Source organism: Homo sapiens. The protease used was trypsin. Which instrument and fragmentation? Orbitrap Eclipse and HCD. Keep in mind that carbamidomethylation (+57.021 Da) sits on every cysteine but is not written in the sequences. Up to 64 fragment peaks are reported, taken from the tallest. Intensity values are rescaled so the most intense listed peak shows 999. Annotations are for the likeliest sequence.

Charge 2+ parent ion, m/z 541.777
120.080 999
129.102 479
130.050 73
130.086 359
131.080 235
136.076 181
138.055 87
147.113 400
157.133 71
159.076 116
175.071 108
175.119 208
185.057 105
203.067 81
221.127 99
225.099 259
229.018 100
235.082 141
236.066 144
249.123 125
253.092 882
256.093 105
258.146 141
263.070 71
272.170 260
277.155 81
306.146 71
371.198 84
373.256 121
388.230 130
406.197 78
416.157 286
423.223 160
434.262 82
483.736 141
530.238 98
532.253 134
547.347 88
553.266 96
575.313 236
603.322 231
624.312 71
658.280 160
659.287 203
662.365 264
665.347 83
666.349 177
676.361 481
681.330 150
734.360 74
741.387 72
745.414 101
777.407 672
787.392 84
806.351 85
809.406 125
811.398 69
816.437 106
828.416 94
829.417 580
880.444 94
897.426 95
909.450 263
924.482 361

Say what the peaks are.
120.08: immonium F; 131.08: a2; 159.08: b2; 175.12: y1; 306.15: b3; 373.26: y3; 575.31: y5; 676.36: y6; 777.41: y7; 924.48: y8

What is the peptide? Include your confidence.
SAFTTSDVVR
How sure: 0.99
Competing matches: nothing close
Likely co-fragmented peptide: DHYLEFEK [z=2] - 147.11: y1; 253.09: b2; 416.16: b3; 423.22: y3; 658.28: b5; 665.35: y5; 828.42: y6